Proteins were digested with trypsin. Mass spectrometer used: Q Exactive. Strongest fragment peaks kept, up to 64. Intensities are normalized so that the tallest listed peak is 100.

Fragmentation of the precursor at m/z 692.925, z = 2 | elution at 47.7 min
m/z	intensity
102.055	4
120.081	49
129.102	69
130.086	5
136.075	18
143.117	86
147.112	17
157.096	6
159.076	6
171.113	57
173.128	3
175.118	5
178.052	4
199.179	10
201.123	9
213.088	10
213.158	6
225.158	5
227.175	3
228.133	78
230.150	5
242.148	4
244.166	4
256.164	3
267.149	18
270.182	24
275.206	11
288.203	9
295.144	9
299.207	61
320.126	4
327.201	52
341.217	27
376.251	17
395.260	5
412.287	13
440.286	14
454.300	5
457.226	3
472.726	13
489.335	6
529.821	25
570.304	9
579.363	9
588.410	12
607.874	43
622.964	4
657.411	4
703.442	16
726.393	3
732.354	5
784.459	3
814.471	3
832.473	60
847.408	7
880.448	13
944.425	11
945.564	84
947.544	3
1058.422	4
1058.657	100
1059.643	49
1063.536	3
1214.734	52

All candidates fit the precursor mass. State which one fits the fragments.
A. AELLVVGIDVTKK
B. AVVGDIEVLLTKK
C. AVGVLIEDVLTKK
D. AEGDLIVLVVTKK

Option C: AVGVLIEDVLTKK.

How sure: almost certain
Peaks accounted for: y1 (147.112), y2 (275.206), y3 (376.251), y4 (489.335), y5 (588.410), y6 (703.442), y7 (832.473), y8 (945.564), y9 (1058.657), y9^2 (529.821), y10^2 (579.363), y11 (1214.734), y11^2 (607.874), y12^2 (657.411), b2 (171.113), b3 (228.133), b4 (327.201), b5 (440.286), y1-18 (129.102), y1-17 (130.086), y7-18 (814.471), a2 (143.117), a4 (299.207), internal VG (157.096), internal LI-28 (199.179), internal VL (213.158), internal LI (227.175), internal TK (230.150), internal VGV (256.164), internal GVL (270.182), internal IEDV (457.226), Imm-E (102.055)